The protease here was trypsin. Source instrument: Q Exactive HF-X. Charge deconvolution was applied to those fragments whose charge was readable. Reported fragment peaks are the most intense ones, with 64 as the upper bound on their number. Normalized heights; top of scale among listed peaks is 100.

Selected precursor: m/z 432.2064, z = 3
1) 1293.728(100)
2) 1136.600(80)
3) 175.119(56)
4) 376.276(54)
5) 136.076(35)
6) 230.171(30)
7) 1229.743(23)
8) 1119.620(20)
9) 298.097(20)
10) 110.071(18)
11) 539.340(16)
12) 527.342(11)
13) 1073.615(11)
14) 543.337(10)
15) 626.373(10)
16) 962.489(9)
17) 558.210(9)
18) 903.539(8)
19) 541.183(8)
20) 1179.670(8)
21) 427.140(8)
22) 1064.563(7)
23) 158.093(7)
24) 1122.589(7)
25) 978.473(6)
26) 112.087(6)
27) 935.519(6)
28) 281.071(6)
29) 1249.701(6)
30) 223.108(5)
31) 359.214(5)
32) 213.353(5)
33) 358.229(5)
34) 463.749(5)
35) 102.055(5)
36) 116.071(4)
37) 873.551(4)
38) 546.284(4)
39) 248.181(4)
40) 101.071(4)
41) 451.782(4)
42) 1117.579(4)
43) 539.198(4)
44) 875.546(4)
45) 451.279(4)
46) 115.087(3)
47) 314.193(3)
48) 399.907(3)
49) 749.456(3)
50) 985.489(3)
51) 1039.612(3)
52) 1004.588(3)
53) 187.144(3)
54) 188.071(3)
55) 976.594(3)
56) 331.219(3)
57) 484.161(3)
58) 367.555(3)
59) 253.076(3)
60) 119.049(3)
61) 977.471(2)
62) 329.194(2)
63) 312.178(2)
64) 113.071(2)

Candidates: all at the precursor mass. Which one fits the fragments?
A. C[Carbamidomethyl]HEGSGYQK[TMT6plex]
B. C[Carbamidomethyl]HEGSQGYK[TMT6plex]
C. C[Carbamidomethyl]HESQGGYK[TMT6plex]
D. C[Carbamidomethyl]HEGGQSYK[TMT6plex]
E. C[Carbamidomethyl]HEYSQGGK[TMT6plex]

The answer is D, C[Carbamidomethyl]HEGGQSYK[TMT6plex].

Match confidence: 99%
Labelled peaks: 101.071 -> immonium Q; 102.055 -> immonium E; 110.071 -> immonium H; 136.076 -> immonium Y; 230.171 -> intact tag; 298.097 -> b2; 376.276 -> y1; 427.140 -> b3; 484.161 -> b4; 539.340 -> y2; 541.183 -> b5; 626.373 -> y3